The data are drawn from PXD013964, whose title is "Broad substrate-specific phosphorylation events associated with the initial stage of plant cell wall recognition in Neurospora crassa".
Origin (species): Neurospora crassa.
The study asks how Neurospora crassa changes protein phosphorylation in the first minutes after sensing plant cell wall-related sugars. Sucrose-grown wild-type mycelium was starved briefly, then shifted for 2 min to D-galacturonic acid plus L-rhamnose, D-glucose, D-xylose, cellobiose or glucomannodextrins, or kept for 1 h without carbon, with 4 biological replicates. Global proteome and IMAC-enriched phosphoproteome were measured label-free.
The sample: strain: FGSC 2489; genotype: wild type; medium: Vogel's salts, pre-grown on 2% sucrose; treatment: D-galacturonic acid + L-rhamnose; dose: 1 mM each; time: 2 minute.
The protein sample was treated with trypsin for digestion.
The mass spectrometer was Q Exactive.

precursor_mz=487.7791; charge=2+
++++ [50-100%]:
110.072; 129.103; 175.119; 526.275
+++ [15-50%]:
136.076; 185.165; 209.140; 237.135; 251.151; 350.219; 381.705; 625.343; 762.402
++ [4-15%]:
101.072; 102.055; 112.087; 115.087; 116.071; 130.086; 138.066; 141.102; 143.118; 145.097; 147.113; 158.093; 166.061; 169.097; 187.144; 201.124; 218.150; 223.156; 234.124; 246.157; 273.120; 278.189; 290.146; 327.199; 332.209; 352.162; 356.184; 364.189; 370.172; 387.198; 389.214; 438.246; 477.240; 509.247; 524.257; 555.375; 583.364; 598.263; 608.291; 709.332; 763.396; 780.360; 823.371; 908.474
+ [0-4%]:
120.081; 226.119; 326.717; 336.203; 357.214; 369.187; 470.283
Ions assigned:
y1 +R	175.119
y2 +D	290.146
y3 +V	389.214
y4 +H	526.275
y5 +V	625.343
y6 +H	762.402
y6++	381.705
y7++ +L	438.246
b3 +VLH	350.219
y1-NH3	158.093
y2-NH3	273.120
y4-NH3	509.247
b3-H2O	332.209
a2	185.165
internal HV-CO	209.140
internal LH-CO	223.156
internal HV	237.135
internal LH	251.151
internal VHV	336.203
internal HVD	352.162
immonium H	110.072
immonium R-NH3	112.087
Sequence: VLHVHVDR, probability 99%
Modifications: none; Formula: C43H71N15O11; Mass error: -2.2 ppm; Explained intensity: 61%; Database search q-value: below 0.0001; Species: Neurospora crassa; Precursor neutral mass: 973.544 Da